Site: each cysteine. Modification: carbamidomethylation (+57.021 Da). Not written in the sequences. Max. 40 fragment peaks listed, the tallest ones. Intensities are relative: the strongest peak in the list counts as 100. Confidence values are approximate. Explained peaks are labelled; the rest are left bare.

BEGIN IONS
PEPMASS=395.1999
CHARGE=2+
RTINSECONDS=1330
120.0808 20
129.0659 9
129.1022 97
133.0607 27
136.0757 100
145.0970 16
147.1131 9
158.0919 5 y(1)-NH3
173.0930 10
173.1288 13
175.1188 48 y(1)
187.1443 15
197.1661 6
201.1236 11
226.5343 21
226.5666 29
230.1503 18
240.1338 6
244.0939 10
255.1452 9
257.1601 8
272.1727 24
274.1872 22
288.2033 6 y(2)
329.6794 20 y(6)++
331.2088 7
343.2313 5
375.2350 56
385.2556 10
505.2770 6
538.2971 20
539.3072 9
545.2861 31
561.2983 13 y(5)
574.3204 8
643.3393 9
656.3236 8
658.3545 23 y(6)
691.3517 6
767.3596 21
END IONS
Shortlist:
  MPSGELR	90%
Error: +0.2 ppm
Matched intensity: 15%
Backbone bonds with an ion: 4 of 6
Protein: Large ribosomal subunit protein uL2 (rplB, H9UD94)
Protein positions: 177-183

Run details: Organism of origin: Fervidobacterium pennivorans DSM 9078. The enzyme used for digestion was trypsin. These spectra were measured on Orbitrap Exploris 480.